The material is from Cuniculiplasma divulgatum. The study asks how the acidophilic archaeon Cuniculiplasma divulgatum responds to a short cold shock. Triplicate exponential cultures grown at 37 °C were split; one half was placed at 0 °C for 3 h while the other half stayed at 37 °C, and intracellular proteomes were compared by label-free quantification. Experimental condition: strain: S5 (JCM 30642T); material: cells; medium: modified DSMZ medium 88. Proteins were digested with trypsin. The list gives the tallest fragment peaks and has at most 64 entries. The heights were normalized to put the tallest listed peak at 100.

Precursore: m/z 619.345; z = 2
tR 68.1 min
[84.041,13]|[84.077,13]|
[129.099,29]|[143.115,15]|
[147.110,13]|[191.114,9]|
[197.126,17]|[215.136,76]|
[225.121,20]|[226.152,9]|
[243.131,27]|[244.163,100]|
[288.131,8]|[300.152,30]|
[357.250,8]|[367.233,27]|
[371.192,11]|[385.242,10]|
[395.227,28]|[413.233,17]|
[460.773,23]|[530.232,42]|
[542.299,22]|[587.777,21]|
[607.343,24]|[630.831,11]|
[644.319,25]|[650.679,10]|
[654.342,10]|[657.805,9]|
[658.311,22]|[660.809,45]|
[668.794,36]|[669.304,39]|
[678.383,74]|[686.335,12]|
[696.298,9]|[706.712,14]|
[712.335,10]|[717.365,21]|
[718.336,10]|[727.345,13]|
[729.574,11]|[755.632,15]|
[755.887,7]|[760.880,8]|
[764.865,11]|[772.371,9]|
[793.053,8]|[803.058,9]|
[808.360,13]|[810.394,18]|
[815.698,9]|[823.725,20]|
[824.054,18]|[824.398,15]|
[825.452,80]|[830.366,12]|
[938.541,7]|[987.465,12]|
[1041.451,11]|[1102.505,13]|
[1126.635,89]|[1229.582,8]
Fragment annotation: [(147.110, "y1"), (215.136, "a2"), (225.121, "b2-H2O"), (226.152, "y2-H2O"), (243.131, "b2"), (244.163, "y2"), (300.152, "b3"), (357.250, "y3"), (385.242, "a4"), (395.227, "b4-H2O"), (413.233, "b4"), (460.773, "y8-H2O(2+)"), (542.299, "b5-H2O"), (607.343, "y5"), (678.383, "y6"), (825.452, "y7"), (938.541, "y8")]
Assignment: ELGLFASYIPK
Confidence in the match: 0.99
Calculated monoisotopic mass: 1236.6754 Da | Share of listed intensity explained: 41% | Backbone bonds with an ion: 8 of 10 | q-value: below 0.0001